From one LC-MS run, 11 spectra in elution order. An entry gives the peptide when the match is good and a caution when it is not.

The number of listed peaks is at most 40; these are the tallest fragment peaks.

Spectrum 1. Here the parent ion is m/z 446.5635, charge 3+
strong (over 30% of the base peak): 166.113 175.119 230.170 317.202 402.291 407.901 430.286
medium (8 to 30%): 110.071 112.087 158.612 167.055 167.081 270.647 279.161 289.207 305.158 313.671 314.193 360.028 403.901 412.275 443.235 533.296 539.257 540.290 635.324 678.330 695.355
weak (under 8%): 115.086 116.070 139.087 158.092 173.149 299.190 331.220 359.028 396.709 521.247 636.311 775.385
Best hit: [TMT6plex]-SLPSS[Phospho]PERR [fairly high]; [TMT6plex]-SLPS[Phospho]SPERR [very low]
Annotated peaks under the best match:
b2 430.286
b1 317.202
y1 175.119
tag ion 230.170
a2 402.291
y2++ 166.113
a1 289.207
y4++ 279.161
Imm-R-NH3 112.087
b2-H2O 412.275
b8-H3PO4++ 533.296
y3-NH3 443.235
y4-NH3 540.290
y2-NH3 314.193
y5-H3PO4++ 313.671
y4-NH3++ 270.647
y1-NH3 158.092
y2 331.220

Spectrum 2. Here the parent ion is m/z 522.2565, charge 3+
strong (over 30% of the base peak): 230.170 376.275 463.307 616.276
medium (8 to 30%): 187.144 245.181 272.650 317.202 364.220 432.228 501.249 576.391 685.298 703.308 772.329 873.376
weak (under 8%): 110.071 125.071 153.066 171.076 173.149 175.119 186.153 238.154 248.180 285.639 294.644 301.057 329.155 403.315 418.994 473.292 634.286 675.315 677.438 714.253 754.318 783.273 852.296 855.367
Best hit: [TMT6plex]-SDS[Phospho]DSSTLSK[TMT6plex] [fairly high]
Annotated peaks:
y2 463.307
tag ion 230.170
b4-H3PO4 616.276
y1 376.275
b2 432.228
y3 576.391
b5-H3PO4 703.308
b3-H3PO4 501.249
b1 317.202
b4 714.253
y4 677.438
b5-H2O 783.273

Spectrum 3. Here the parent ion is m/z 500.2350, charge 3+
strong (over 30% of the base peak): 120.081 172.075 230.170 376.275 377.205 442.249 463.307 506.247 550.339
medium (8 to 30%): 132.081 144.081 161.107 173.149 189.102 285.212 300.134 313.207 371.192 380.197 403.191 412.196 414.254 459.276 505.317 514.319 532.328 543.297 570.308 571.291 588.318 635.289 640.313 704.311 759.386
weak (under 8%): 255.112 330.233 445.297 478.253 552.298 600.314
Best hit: [TMT6plex]-M[Oxidation]EES[Phospho]FSSK[TMT6plex] [fairly high]
Annotated peaks:
y2 463.307
y1 376.275
y3 550.339
tag ion 230.170
Imm-F 120.081
b2-CH4SO 442.249
b1 377.205
b2 506.247
b3-CH4SO 571.291
b4-H3PO4 704.311
y3-H2O 532.328
b3 635.289
a2 478.253
y2-H2O 445.297

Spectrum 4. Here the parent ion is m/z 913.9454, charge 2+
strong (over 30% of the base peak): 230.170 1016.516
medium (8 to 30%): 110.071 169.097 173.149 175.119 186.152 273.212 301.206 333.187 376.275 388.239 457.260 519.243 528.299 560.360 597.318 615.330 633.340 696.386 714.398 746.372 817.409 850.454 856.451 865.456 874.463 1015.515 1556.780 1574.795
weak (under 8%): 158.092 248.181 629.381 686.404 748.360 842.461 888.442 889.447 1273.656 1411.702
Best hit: [TMT6plex]-ASS[Phospho]ASVPAVGASAEGTR [medium]; [TMT6plex]-ASSAS[Phospho]VPAVGASAEGTR [very low]
Annotated peaks under the best match:
tag ion 230.170
y11 13C 1016.516
y11 1015.515
b1 301.206
y3 333.187
y1 175.119
a1 273.212
b3-H3PO4 457.260
b5-H3PO4 615.330
b2 388.239
b4-H3PO4 528.299
b6-H3PO4 714.398
y8 748.360
y1-NH3 158.092

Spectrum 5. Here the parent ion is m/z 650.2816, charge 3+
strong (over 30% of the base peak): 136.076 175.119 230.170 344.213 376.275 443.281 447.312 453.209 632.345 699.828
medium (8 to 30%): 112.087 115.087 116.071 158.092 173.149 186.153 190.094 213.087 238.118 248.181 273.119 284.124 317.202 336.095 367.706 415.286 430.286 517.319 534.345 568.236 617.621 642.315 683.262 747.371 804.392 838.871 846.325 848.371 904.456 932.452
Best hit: [TMT6plex]-NVYS[Phospho]SSRYDDYDR [low]; [TMT6plex]-NVYSS[Phospho]SRYDDYDR [very low]; [TMT6plex]-NVYSSS[Phospho]RYDDYDR [very low]
Annotated peaks under the best match:
y1 175.119
Imm-Y 136.076
tag ion 230.170
y3 453.209
b1 344.213
b10-H3PO4++ 699.828
b2 443.281
y4 568.236
y6 846.325
precursor-H3PO4+++ 617.621
a2 415.286
y1-NH3 158.092
Imm-R-NH3 112.087
y5 683.262
b9-H3PO4++ 642.315
b12-H3PO4++ 838.871
y2-NH3 273.119

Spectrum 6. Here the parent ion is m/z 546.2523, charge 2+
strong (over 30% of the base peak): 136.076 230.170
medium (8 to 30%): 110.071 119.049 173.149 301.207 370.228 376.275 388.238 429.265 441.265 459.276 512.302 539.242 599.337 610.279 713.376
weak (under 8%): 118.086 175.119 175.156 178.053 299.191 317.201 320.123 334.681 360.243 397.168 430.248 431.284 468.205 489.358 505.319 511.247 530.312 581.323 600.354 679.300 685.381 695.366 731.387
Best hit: [TMT6plex]-S[Phospho]AAASNYV [high]
Annotated peaks:
Imm-Y 136.076
tag ion 230.170
b6-H3PO4 713.376
b3 539.242
b2-H3PO4 370.228
b4 610.279
b3-H3PO4 441.265
b5-H3PO4 599.337
b4-H3PO4 512.302
b5-H2O 679.300
b1 397.168
b2 468.205
a3 511.247
y1 118.086

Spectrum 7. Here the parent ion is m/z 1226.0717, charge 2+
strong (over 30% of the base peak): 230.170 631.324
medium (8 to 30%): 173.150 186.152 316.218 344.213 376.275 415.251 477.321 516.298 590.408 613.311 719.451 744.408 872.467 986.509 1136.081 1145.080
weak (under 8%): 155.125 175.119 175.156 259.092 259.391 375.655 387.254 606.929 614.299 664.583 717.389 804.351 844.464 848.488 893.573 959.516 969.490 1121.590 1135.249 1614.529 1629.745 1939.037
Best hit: [TMT6plex]-NATDLQNSS[Phospho]M[Oxidation]SEEELTK[TMT6plex] [low]; [TMT6plex]-NATDLQNS[Phospho]SM[Oxidation]SEEELTK[TMT6plex] [very low]; [TMT6plex]-NATDLQNSSM[Oxidation]S[Phospho]EEELTK[TMT6plex] [very low]
Annotated peaks under the best match:
b4 631.324
tag ion 230.170
b1 344.213
y1 376.275
y2 477.321
b5 744.408
y3 590.408
b2 415.251
b7 986.509
b6 872.467
b3 516.298
y4 719.451
a1 316.218
b4-H2O 613.311
a2 387.254
y5 848.488
y6-H2O 959.516
EE internal 259.092
b7-NH3 969.490
b4-NH3 614.299

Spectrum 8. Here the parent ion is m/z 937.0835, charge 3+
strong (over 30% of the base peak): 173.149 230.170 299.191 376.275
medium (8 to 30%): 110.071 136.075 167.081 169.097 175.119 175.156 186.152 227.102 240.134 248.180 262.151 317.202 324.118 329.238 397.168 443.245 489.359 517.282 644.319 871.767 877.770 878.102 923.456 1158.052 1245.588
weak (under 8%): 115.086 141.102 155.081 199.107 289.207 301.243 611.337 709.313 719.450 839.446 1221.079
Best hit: [TMT6plex]-S[Phospho]PGYESESSRYES[Phospho]QNTELK[TMT6plex] [very low]; [TMT6plex]-S[Phospho]PGYES[Phospho]ESSRYESQNTELK[TMT6plex] [very low]; [TMT6plex]-S[Phospho]PGY[Phospho]ESESSRYESQNTELK[TMT6plex] [very low]; [TMT6plex]-S[Phospho]PGYESES[Phospho]SRYESQNTELK[TMT6plex] [very low]
Annotated peaks under the best match:
tag ion 230.170
y1 376.275
b1 397.168
y2 489.359
y18-H3PO4++ 1158.052
Imm-Y 136.075
y4 719.450

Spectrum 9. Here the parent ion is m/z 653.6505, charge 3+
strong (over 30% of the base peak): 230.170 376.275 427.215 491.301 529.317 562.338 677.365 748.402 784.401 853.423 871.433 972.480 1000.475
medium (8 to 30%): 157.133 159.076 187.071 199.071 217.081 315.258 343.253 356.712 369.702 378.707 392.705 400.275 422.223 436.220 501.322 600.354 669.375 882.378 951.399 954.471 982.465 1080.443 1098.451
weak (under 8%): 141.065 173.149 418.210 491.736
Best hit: [TMT6plex]-LGEAS[Phospho]DSELADADK[TMT6plex] [high]
Annotated peaks:
y1 376.275
tag ion 230.170
b8-H3PO4 1000.475
b6-H3PO4 784.401
b3 529.317
y4 677.365
y3 562.338
y2 491.301
y5 748.402
b7-H3PO4 871.433
b1 343.253
b4 600.354
b2 400.275
SE-H2O internal 199.071
a3 501.322
b8-H2O 1080.443
b5-H3PO4 669.375
GE-CO internal 159.076
b7-H2O 951.399
a1 315.258
GE internal 187.071
b6 882.378
SE internal 217.081
b8 1098.451

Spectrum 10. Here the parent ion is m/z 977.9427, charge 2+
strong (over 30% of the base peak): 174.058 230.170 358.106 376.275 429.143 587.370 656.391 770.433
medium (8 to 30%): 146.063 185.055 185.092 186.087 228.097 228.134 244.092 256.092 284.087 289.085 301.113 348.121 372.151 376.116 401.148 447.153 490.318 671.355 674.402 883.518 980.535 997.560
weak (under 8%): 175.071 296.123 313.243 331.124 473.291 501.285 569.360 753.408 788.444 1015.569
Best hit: [Acetyl]-MDSAGQDINLNS[Phospho]PNK[TMT6plex] [high]
Annotated peaks:
y3 587.370
tag ion 230.170
b3-H2O 358.106
b1 174.058
y1 376.275
b4-H2O 429.143
y5-H3PO4 770.433
y4-H3PO4 656.391
b2 289.085
a1 146.063
y7-H3PO4 997.560
GQD internal 301.113
b3 376.116
GQ internal 186.087
b4 447.153
y2 490.318
y6-H3PO4 883.518
QD internal 244.092
AGQD internal 372.151
IN internal 228.134
a3 348.121
y2-NH3 473.291
DSAG internal 331.124
y3-H2O 569.360

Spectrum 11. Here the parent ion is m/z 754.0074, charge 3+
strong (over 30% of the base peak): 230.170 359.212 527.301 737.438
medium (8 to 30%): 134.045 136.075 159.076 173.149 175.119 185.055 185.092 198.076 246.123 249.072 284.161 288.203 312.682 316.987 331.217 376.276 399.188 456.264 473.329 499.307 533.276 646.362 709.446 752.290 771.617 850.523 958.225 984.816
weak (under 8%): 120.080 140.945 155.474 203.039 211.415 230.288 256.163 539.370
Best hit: [TMT6plex]-EPAPLLS[Phospho]AQYETLSDSDD [medium]; [TMT6plex]-EPAPLLSAQY[Phospho]ETLSDSDD [very low]; [TMT6plex]-EPAPLLSAQYETLS[Phospho]DSDD [very low]
Annotated peaks under the best match:
b3 527.301
b5 737.438
tag ion 230.170
b1 359.212
a5 709.446
Imm-Y 136.075
a3 499.307
b6 850.523
b2 456.264
y1 134.045
a1 331.217
y7 752.290
y2 249.072

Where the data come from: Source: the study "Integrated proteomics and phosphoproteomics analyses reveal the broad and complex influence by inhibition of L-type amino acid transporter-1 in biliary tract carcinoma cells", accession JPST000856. Material from Homo sapiens was analysed. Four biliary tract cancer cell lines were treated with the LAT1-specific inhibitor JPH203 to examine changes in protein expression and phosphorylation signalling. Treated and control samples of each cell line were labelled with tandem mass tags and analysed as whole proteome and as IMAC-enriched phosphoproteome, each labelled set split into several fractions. Sample details: strain: HuCCT1; material: biliary tract cancer cells; extract: IMAC phosphopeptide enrichment. The peptides result from digestion with trypsin. Data acquired on Q Exactive.